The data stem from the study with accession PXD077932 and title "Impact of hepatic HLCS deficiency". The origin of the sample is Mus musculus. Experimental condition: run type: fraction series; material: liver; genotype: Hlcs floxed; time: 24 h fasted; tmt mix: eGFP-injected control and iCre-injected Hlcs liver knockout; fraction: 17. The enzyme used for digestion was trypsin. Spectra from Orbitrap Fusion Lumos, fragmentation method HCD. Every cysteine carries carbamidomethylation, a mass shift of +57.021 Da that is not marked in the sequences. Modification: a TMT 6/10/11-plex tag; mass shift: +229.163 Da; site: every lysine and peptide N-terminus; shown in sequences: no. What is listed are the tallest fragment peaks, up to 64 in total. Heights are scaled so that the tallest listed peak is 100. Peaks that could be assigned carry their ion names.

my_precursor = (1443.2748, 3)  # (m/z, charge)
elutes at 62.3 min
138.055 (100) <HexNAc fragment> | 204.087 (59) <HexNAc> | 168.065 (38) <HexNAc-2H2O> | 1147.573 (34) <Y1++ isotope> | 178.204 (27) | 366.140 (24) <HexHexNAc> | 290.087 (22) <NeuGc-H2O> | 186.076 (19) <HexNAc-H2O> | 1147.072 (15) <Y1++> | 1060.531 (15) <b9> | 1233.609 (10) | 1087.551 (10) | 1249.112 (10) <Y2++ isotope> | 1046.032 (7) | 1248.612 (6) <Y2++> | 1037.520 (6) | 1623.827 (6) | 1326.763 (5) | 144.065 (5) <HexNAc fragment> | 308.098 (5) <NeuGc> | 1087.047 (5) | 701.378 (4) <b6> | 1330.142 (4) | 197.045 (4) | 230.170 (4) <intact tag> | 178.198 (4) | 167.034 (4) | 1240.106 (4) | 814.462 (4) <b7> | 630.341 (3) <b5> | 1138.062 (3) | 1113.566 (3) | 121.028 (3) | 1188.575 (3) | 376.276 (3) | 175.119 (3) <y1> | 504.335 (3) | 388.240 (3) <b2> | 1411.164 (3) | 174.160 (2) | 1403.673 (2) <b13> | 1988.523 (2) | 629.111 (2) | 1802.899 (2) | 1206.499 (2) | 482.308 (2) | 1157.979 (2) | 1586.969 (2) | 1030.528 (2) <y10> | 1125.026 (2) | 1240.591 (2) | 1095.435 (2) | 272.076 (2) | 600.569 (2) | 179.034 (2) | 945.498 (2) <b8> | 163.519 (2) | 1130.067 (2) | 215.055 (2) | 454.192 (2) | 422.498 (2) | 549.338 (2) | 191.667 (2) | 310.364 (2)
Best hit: GTAGNALMDGASQLVGEN[Glycan:HexNAc4Hex5NeuGc2]R at M+1
Conf.: 0.90
Mods: an N-glycan of composition HexNAc4Hex5NeuGc2 on N18
Elemental formula: C166[13C]4H281N32[15N]O94S
Theoretical neutral mass: 4325.8048 Da
Share of listed intensity explained: 70%
Bond coverage: 8 of 18
Organism: Mus musculus
Order not shown by the fragments: G1-T2, A3-N5, G10-Q13, L14-N18